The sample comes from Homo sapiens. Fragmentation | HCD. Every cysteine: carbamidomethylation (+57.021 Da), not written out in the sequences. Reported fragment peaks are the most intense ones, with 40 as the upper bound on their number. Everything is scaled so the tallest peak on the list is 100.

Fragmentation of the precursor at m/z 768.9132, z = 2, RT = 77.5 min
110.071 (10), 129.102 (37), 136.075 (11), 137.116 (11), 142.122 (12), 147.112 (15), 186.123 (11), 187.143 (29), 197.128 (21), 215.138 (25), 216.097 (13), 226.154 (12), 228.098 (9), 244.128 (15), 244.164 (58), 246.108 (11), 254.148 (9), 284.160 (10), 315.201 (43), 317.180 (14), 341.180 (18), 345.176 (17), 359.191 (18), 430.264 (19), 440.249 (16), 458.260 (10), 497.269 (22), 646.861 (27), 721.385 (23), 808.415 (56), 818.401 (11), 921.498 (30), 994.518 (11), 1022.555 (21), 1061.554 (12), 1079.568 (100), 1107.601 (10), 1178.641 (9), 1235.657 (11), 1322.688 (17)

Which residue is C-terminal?
Lysine, written K.

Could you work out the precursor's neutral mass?
1535.812 Da, i.e. (m/z − 1.00728) × 2.

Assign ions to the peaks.
147.112 y1 +K, 244.164 y2 +P, 315.201 y3 +A, 721.385 y7, 808.415 y8 +S, 921.498 y9 +L, 1022.555 y10 +T, 1079.568 y11 +G, 1178.641 y12 +V, 1235.657 y13 +G, 1322.688 y14 +S, 215.138 b2 +LT, 359.191 b4 +SG, 458.260 b5 +V, 129.102 y1-H2O, 226.154 y2-H2O, 1061.554 y11-H2O, 197.128 b2-H2O, 284.160 b3-H2O, 341.180 b4-H2O, 440.249 b5-H2O, 497.269 b6-H2O, 187.143 a2, 430.264 a5, 228.098 int. TSG-H2O, 244.128 int. SGV, 246.108 int. TSG, 345.176 int. TSGV, 136.075 imm. Y

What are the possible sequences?
LTSGVGTLSGSYVAPK [confident]

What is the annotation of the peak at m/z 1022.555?
It is y10 at m/z 1022.555: the last 10 residues (TLSGSYVAPK), charge 1+.